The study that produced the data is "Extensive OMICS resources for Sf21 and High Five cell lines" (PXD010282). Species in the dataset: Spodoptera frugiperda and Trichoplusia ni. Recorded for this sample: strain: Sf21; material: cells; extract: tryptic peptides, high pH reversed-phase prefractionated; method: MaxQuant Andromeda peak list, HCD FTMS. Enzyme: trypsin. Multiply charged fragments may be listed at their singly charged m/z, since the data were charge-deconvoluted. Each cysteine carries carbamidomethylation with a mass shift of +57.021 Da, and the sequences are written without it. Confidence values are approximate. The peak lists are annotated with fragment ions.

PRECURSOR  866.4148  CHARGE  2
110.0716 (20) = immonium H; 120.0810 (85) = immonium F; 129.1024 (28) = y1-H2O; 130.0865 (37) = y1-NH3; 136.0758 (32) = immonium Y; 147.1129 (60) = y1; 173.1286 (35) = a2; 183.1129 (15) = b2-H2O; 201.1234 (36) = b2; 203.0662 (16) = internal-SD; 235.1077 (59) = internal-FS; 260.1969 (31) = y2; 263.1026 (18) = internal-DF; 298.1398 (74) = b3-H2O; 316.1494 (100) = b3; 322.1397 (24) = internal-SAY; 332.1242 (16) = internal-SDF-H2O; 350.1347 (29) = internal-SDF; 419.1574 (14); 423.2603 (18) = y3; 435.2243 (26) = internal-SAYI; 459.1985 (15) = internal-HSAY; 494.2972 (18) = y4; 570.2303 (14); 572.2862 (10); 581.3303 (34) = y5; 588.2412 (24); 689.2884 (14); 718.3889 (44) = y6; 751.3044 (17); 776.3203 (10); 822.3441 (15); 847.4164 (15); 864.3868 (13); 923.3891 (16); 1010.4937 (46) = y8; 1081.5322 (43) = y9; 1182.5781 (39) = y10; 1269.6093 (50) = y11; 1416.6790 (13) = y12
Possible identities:
* LSDFSTAYEHSAYIK (99%)
PTMs: none
Chemical formula: C79H114N18O26
Monoisotopic mass: 1730.8152 Da
Matched intensity: 87%
Precursor neutral mass: 1730.815 Da